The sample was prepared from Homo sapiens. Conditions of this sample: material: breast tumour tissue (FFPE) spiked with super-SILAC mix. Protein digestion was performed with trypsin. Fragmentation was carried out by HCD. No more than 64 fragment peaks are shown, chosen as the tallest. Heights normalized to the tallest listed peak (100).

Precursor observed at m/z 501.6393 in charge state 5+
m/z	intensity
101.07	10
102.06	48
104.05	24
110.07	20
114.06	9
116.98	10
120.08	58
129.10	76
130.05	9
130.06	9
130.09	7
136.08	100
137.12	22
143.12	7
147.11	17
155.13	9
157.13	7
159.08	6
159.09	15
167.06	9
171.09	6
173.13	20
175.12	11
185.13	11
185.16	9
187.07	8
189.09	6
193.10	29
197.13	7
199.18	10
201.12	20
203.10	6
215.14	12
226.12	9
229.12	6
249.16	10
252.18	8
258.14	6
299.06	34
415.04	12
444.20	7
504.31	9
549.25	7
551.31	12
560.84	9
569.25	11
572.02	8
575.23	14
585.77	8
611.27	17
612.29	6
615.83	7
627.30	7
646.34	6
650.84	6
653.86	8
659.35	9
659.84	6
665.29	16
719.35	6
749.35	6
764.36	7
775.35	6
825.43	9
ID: GYKWAEYHADIYDKVSGDMQK, highly likely, 90%
Chemical formula: C113H162N28O35S
Calculated monoisotopic mass: 2503.1478 Da
Precursor error: +4.9 ppm
Bonds covered: 6 of 20
From protein: 14 kDa phosphohistidine phosphatase (PHPT1, Q9NRX4)
Location: 46-66
Taxon: Homo sapiens
Neutral mass: 2503.160 Da
Residues the ladder does not order: G1-D10, D13-K14, S16-Q20
Fragment assignments: imm Y = 136.08, y1-H2O = 129.10, imm E = 102.06, a2 = 193.10, imm M = 104.05, imm H = 110.07, y1 = 147.11, b10++ = 611.27, y6 = 665.29, imm W = 159.09, imm Q = 101.07, y10++ = 585.77, y7 = 764.36, y1-NH3 = 130.09, y2-NH3 = 258.14, b12++ = 749.35